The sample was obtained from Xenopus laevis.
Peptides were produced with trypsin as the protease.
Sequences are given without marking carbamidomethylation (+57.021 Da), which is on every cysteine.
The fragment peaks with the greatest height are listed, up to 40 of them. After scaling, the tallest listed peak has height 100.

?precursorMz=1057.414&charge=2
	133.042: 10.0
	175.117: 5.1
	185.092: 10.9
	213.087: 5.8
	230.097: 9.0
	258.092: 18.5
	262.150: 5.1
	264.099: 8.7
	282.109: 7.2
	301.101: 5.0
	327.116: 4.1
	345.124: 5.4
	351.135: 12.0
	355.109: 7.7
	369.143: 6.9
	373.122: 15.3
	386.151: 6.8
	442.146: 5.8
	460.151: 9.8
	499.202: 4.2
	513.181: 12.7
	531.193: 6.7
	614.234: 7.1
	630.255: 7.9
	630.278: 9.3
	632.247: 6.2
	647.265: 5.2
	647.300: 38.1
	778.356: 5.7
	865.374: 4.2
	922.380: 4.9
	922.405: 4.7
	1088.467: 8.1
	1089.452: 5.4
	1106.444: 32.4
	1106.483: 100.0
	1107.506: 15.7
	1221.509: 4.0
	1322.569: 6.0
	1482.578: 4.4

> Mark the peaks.
y1 = 175.12; y2 = 262.15; y5 = 647.30; y6 = 778.36; y7 = 865.37; y8 = 922.38; y10 = 1106.48; y11 = 1221.51; y12 = 1322.57; y13 = 1482.58; b2 = 213.09; b3 = 373.12; b4 = 460.15; b5 = 531.19; b6 = 632.25; y5-17 = 630.28; y10-18 = 1088.47; y10-17 = 1089.45; b3-18 = 355.11; b4-18 = 442.15; b5-18 = 513.18; b6-18 = 614.23; a2 = 185.09; a3 = 345.12; internal PC-28 = 230.10; internal PC = 258.09; internal PCQ = 386.15; imm. C(cam) = 133.04

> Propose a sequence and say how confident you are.
DPCSATCTDPSGSMPCQSR
How sure: 99%

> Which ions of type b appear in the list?
b2, b3, b4, b5 and b6.

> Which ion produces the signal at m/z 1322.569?
Identity of m/z 1322.569: y12 - the last 12 residues (TDPSGSMPCQSR), charge 1+.

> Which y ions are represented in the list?
y1, y2, y5, y6, y7, y8, y10, y11, y12 and y13.

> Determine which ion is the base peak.
The ion at m/z 1106.483 is y10, corresponding to the last 10 residues (PSGSMPCQSR), charge 1+.